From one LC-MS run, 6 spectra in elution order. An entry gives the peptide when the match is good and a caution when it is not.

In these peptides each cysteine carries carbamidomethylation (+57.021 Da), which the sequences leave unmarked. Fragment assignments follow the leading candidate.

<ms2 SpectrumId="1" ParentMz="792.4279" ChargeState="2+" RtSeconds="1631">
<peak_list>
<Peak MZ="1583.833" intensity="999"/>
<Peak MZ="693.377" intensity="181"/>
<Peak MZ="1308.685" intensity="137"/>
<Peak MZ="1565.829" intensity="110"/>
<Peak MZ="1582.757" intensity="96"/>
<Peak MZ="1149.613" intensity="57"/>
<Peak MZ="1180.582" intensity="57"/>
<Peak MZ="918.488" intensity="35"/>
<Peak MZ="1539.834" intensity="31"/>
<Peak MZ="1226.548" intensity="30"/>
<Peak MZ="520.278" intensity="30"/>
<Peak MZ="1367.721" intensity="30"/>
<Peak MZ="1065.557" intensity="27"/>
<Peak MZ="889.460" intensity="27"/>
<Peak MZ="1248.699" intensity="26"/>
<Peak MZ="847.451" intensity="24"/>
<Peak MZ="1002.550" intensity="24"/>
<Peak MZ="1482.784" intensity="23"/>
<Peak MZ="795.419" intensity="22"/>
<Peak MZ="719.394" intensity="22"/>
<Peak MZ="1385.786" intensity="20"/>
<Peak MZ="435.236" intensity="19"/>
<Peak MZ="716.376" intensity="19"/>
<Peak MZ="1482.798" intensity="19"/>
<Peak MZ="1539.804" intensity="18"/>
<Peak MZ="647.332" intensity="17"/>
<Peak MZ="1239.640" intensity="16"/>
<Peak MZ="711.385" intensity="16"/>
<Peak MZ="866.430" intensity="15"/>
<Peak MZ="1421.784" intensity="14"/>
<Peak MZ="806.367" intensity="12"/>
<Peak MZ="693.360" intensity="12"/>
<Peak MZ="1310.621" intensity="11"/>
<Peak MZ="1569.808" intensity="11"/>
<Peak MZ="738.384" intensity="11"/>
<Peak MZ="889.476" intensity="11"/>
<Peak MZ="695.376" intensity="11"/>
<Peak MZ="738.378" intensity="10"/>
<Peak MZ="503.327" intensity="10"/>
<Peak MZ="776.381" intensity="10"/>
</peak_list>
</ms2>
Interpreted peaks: y5 647.33, y6 776.38, y7 889.46, y8 1002.55, y9 1149.61, y10 1248.70, y11^2 693.38, y12 1482.80, b4 435.24, b6 695.38, b11 1308.69, y11-18 1367.72
Peptide call: TPHVFIIQ[Deamidated]KENEK
Match probability: 85%
Next best: TPHVFIIQKEN[Deamidated]EK (prob. 5%)
Too few site-determining ions to place the modification firmly.
Modified residues: deamidation on Q8 | Calculated mass: 1582.8355 Da | Bonds covered: 9 of 12 | Protein: Thioredoxin family protein (D1632_02510, A0A3M7LGZ9) | Location: 153-165

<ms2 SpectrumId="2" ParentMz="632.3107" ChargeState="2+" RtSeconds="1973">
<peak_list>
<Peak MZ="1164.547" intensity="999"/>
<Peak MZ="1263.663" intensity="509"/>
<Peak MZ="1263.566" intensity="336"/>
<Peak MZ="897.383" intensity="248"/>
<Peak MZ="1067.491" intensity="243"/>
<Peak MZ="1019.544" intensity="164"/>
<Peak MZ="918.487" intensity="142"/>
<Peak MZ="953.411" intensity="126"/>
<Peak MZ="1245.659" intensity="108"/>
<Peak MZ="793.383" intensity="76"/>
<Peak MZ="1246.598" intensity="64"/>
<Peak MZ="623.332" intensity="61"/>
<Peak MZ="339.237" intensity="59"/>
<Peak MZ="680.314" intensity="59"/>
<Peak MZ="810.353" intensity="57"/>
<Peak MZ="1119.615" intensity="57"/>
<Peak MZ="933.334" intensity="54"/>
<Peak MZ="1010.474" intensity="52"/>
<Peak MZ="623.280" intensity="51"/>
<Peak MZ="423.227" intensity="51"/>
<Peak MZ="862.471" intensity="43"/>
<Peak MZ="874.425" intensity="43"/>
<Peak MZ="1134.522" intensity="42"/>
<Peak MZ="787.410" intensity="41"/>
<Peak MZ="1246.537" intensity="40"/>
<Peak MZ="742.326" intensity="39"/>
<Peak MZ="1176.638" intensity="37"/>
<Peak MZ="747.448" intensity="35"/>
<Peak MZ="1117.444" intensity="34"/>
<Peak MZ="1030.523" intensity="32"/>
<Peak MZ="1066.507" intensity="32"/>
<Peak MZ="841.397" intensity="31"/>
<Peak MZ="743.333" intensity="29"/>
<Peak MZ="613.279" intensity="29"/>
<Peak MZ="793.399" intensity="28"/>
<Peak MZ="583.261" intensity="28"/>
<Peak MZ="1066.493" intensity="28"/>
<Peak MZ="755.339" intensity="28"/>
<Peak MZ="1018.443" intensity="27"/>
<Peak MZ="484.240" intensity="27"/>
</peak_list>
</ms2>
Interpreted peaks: y3 423.23, y6 810.35, y7 897.38, y8 1010.47, y9 1067.49, y10 1164.55, b8 841.40, int(PGISE) 484.24
Peptide call: VPGISEEEFQ[Deamidated]K
Match probability: 95%
Next best: none
Modified residues: deamidation on Q10 | Calculated mass: 1262.6030 Da | Bonds covered: 6 of 10

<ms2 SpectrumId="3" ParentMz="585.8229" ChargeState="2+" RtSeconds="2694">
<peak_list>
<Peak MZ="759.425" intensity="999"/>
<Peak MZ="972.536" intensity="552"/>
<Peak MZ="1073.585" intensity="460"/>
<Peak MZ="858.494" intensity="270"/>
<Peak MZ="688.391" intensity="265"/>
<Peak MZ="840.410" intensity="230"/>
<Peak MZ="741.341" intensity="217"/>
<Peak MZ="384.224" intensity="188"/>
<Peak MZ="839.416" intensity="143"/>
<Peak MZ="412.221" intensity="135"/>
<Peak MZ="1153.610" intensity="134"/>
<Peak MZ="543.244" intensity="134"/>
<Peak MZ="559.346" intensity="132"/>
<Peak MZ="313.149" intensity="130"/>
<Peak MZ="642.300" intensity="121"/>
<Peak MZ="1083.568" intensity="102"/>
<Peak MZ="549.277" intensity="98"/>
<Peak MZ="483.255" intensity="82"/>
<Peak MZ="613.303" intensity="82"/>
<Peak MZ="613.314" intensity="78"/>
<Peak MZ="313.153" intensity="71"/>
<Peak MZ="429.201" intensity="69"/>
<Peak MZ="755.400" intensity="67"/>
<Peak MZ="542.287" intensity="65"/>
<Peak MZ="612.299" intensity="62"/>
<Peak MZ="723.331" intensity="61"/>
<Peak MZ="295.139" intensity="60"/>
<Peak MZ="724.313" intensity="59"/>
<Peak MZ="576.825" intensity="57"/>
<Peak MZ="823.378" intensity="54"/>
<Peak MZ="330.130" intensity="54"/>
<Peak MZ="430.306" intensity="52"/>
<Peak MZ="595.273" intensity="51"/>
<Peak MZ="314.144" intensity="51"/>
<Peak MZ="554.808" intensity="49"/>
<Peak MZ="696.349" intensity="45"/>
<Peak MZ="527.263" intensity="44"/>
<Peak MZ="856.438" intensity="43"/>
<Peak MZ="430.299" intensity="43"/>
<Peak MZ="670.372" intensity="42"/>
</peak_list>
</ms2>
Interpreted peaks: y4 430.30, y5 559.35, y6 688.39, y7 759.43, y8 858.49, y9 972.54, y10 1073.59, b3 313.15, b4 412.22, b5 483.26, b6 612.30, b7 741.34, b8 840.41, y6-18 670.37, b3-18 295.14, b6-17 595.27, b7-18 723.33, b7-17 724.31, b8-17 823.38, a4 384.22, int(AEE) 330.13, int(VAEE) 429.20
Peptide call: PTNVAEEVIAK
Match probability: 99%
Next best: none
Modified residues: none | Calculated mass: 1169.6292 Da | Bonds covered: 8 of 10 | Protein: Elongation factor G (fusA, A0A3M7LG00) | Location: 692-702

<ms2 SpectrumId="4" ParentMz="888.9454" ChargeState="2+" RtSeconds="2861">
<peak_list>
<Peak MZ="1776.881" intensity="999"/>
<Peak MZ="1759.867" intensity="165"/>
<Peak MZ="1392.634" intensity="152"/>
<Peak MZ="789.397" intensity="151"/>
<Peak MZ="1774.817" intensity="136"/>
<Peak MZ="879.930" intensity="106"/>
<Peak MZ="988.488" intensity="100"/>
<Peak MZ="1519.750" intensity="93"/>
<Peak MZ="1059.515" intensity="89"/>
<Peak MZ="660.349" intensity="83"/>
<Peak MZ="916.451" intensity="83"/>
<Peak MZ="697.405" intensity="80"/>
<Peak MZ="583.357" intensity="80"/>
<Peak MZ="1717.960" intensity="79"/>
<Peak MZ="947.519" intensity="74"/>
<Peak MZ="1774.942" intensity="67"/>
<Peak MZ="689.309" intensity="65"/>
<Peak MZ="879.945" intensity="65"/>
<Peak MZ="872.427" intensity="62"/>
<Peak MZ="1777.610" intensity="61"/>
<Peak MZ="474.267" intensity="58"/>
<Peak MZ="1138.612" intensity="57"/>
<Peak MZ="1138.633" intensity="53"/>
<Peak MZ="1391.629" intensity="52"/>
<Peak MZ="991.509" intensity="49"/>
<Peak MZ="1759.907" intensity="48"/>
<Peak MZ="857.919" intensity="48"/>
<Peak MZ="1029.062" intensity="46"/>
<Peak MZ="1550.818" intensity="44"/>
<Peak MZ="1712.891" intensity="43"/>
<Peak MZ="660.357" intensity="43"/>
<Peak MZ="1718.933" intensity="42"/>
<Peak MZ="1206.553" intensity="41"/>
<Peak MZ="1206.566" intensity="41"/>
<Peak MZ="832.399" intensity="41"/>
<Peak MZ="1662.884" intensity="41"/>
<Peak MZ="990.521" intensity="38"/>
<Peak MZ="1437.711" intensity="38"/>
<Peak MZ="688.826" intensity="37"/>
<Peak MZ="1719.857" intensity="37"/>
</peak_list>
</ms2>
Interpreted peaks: y4 474.27, y5 660.35, y9 1059.52, y10 1206.55, y11 1392.63, y14^2 832.40, b7 789.40, b9 988.49, precursor-18^2 879.93, precursor 1776.88
Peptide call: IGTLWM[Oxidation]AAQQ[Deamidated]WQQAK
Match probability: 50%
Next best: IGTLWM[Oxidation]AAQ[Deamidated]QWQQAK (prob. 40%)
Too few site-determining ions to place the modification firmly.

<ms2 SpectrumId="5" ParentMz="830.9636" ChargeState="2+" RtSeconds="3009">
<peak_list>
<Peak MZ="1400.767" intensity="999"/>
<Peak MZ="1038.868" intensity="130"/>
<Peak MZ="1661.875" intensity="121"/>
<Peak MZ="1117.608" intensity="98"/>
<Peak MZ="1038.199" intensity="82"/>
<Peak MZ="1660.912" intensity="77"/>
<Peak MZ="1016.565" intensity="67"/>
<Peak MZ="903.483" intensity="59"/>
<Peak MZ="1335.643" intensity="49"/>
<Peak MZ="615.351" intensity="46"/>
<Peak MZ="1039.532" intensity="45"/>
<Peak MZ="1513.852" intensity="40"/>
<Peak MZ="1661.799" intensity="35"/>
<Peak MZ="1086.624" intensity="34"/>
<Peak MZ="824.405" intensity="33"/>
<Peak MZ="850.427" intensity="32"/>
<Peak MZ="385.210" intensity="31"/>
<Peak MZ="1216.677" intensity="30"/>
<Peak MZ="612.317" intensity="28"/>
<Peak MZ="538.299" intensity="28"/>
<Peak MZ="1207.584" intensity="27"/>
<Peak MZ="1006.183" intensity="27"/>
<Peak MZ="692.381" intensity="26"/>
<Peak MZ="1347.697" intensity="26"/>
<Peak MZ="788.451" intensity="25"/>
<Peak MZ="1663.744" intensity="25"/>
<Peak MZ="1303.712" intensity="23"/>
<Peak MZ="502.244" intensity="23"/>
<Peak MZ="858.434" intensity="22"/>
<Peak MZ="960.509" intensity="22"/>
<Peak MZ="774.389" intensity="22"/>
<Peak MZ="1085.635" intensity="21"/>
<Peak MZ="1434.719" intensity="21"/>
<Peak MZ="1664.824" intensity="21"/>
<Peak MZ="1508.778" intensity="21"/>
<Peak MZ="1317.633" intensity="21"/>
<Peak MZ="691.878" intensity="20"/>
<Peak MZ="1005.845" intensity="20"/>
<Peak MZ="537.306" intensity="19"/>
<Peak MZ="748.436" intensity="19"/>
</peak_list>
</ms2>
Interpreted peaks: y7 788.45, y8 903.48, y9 1016.57, y10 1117.61, y11 1216.68, y12 1303.71, y13 1400.77, y14 1513.85, y13-18^2 691.88, y13-17^2 692.38, precursor 1660.91, int(PSVT) 385.21
Peptide call: FLPSVTLDQ[Deamidated]TNAIIK
Match probability: 60%
Next best: FLPSVTLDQTN[Deamidated]AIIK (prob. 30%)
Too few site-determining ions to place the modification firmly.

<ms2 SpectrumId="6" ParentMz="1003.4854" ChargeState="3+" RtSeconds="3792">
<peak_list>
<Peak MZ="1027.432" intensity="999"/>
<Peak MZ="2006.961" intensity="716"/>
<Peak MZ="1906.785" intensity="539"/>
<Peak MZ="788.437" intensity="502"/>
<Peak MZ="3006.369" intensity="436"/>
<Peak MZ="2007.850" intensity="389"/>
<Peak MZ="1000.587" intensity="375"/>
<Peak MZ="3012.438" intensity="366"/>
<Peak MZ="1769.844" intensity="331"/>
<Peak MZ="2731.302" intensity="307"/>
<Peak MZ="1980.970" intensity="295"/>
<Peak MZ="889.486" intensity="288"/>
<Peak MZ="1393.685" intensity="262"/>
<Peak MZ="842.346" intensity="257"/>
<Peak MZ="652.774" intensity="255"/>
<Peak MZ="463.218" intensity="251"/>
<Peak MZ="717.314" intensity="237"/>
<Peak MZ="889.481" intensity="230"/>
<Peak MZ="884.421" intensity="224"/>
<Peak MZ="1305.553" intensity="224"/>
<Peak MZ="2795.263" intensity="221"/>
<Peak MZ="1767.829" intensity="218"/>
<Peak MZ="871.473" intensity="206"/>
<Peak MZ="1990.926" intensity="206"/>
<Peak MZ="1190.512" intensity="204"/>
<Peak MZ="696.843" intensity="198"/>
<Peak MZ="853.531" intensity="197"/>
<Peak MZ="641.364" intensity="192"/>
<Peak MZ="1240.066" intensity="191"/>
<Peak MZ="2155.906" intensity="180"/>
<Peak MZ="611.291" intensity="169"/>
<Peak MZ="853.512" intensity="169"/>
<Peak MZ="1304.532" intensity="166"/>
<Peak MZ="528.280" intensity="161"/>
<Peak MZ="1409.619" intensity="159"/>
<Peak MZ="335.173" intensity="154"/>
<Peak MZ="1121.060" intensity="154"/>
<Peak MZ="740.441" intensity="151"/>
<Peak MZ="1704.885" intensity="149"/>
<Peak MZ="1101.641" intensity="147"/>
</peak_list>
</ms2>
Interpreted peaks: y3 335.17, y5 611.29, y7 842.35, y9 1027.43, y10 1190.51, y11 1304.53, y11^2 652.77, y17 1906.79, y18 2007.85, y25 2795.26, b7 740.44, b8 853.51, b9 1000.59, b10 1101.64, b18 1980.97, int(PYGPL) 528.28, int(PYGPLL) 641.36
Peptide call: LVPYGPLLFTPAMM[Oxidation]GVNYGQACFEGMK with an M+1 precursor
Match probability: 50%
Next best: LVPYGPLLFTPAM[Oxidation]MGVNYGQACFEGMK with an M+1 precursor (prob. 35%)
Too few site-determining ions to place the modification firmly.

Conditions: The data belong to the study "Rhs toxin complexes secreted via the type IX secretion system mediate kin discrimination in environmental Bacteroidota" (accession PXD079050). Species of origin: Chryseobacterium nematophagum. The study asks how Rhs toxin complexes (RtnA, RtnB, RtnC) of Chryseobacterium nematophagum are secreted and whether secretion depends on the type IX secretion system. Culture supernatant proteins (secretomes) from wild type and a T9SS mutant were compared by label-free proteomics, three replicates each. Recorded for this sample: material: culture supernatant (secreted proteins); time: overnight culture; extract: TCA precipitation. The peptides result from digestion with trypsin. MS/MS acquired on timsTOF HT.